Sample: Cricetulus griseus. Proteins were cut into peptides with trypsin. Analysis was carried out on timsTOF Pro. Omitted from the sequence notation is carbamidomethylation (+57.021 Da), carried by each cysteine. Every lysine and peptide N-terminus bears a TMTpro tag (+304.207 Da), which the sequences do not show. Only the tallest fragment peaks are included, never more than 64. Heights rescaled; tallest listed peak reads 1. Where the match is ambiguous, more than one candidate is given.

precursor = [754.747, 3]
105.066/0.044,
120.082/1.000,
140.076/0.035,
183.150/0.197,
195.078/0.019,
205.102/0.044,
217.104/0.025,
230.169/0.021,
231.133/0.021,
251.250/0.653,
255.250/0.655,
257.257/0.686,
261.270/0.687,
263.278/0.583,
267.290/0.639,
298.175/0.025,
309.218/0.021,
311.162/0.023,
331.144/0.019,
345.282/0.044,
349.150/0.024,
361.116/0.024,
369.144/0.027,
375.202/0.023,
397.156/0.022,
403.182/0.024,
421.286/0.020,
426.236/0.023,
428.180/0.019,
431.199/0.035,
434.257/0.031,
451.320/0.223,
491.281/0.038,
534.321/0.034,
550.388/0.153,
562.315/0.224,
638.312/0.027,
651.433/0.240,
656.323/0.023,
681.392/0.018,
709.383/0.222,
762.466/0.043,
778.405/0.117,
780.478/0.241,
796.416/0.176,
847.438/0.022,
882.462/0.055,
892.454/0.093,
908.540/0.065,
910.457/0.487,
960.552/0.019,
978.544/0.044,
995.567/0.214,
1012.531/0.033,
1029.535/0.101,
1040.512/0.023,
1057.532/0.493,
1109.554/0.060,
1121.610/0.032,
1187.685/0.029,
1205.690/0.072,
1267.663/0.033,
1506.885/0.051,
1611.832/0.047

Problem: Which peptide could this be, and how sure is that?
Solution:
- EGAFSNFPISQETVK | 0.99

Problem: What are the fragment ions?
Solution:
y1: 451.32
y2: 550.39
y3: 651.43
y4: 780.48
y5: 908.54
y6: 995.57
b1: 434.26
b2: 491.28
b3: 562.32
b4: 709.38
b5: 796.42
b6: 910.46
b7: 1057.53
b9: 1267.66
y4-H2O: 762.47
y6-NH3: 978.54
y8-H2O: 1187.69
b5-H2O: 778.41
b6-H2O: 892.45
a3: 534.32
a4: 681.39
a6: 882.46
a7: 1029.54
internal PIS: 298.18
internal FSN: 349.15
internal PISQ: 426.24
internal PISQET: 656.32
F immonium: 120.08

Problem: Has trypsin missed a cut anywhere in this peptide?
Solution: There are none.

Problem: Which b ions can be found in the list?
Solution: b1, b2, b3, b4, b5, b6, b7 and b9.